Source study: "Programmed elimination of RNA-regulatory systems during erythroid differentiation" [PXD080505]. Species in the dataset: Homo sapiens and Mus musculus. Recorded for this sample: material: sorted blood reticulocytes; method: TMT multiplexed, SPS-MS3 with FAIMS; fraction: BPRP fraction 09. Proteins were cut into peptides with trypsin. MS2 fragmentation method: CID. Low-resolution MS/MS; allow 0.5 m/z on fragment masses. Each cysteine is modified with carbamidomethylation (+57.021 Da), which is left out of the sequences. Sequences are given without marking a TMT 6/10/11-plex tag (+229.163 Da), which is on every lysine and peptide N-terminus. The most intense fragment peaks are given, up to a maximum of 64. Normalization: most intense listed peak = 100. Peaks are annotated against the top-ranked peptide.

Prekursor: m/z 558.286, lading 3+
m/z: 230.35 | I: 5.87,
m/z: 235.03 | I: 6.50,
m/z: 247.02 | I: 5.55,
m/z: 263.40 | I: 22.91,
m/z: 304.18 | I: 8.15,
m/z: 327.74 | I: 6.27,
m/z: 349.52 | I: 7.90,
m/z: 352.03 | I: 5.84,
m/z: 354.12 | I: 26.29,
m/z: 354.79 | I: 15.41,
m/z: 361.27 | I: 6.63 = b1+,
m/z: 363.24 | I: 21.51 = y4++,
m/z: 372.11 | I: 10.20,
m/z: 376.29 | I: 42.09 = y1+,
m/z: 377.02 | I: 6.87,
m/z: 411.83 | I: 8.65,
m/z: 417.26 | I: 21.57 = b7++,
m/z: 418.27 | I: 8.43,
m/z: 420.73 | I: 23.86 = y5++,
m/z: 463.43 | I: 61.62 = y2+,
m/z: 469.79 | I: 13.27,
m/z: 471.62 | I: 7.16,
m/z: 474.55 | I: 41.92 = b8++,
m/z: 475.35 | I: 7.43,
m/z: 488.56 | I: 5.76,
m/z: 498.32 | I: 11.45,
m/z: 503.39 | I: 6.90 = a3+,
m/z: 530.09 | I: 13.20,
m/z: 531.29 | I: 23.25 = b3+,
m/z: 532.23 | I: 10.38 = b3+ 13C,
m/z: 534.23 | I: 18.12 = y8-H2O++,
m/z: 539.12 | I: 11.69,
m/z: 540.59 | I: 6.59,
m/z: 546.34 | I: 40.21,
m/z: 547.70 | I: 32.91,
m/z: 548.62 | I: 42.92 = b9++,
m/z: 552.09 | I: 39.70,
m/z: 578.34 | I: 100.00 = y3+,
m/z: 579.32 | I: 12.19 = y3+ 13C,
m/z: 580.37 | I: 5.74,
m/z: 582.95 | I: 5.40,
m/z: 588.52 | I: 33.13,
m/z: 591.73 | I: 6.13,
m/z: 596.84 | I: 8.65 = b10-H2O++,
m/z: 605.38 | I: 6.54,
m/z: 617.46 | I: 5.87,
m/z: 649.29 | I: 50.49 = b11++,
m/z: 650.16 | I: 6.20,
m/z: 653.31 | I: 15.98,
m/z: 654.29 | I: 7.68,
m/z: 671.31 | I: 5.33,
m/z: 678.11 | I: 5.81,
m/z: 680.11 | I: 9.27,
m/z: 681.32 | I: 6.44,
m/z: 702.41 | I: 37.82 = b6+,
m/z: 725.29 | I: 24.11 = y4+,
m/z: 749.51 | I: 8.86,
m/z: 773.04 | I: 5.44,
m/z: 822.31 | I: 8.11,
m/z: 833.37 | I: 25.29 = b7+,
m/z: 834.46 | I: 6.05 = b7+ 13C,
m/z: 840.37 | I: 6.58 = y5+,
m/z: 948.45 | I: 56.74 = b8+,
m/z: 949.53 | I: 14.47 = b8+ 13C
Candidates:
1. MGLGGGMDFDSK - 99%
Mods: only the fixed ones
Formula: C66[13C]8H119N15[15N]2O22S2
Calculated mass: 1671.8366 Da
Share of listed intensity explained: 58%
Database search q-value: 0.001
Measured neutral mass: 1671.836 Da
Stretches of unproven order: G2-L3